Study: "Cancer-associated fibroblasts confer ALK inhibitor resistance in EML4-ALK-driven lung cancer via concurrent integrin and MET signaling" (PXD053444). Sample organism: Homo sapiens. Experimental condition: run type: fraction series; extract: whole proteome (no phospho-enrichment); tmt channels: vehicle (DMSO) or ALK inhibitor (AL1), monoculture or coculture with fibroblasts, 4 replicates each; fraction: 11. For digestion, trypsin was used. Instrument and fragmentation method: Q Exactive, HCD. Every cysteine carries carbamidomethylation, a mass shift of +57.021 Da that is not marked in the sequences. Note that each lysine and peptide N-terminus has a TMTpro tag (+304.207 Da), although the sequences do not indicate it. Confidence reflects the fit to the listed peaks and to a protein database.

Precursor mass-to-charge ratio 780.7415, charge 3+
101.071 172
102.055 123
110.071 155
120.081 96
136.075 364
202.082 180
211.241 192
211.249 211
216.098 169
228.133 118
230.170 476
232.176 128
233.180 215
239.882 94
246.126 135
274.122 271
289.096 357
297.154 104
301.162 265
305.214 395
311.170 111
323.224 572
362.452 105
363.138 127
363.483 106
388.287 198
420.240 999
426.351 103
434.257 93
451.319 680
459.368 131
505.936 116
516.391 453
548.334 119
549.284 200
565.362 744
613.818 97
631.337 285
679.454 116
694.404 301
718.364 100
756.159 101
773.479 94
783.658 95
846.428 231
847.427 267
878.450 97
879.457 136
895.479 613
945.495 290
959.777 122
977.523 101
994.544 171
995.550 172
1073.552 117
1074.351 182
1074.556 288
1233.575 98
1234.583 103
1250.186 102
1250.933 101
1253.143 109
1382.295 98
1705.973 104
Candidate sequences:
1) DPNSQVGACIVNSENK - 99%
Mass error: -0.4 ppm
Intensity explained: 46%
Bonds covered: 12 of 15
Taxon: Homo sapiens
Residues whose order the peaks leave open: P2-N3, G7-A8, N12-S13
Ion assignments:
| m/z | ion |
|---|---|
| 451.319 | y1 |
| 565.362 | y2 |
| 694.404 | y3 |
| 895.479 | y5 |
| 994.544 | y6 |
| 420.240 | b1 |
| 631.337 | b3 |
| 718.364 | b4 |
| 846.428 | b5 |
| 945.495 | b6 |
| 1073.552 | b8 |
| 1233.575 | b9 |
| 548.334 | y2-17 |
| 878.450 | y5-17 |
| 977.523 | y6-17 |
| 228.133 | int VGA |
| 289.096 | int GAC |
| 101.071 | imm Q |
| 102.055 | imm E |
| 305.214 | cleaved tag |
| 995.550 | y6 13C |
| 1234.583 | b9 13C |